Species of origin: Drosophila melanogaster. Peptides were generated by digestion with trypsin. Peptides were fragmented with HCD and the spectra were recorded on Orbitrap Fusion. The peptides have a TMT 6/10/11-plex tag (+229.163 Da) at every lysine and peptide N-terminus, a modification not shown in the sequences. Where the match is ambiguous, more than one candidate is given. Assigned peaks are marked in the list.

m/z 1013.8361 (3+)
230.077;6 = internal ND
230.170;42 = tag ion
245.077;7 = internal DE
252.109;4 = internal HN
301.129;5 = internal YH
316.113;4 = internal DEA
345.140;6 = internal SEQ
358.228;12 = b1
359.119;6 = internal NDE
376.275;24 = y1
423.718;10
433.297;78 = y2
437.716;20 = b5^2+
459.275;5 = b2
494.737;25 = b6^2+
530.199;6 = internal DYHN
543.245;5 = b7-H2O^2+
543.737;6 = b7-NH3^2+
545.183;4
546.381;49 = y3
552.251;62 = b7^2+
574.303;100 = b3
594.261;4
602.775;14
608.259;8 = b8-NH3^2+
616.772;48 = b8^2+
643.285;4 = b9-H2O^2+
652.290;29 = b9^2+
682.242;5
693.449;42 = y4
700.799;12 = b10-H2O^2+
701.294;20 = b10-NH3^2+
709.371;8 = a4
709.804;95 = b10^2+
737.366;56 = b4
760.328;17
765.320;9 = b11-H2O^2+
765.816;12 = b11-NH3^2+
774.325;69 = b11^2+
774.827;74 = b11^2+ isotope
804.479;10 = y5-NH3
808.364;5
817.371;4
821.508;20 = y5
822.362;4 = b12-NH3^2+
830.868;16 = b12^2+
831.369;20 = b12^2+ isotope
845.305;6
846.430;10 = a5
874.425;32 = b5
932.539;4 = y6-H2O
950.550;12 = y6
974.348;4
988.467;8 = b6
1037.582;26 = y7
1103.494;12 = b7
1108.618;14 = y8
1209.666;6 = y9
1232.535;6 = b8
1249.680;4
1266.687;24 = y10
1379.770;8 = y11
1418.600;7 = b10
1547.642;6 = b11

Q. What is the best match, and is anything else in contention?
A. QTDYHNDEADELLGTASEQFLGK
Estimated confidence: 99%

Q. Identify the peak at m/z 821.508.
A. m/z 821.508 is y5: the last 5 residues (QFLGK), charge 1+.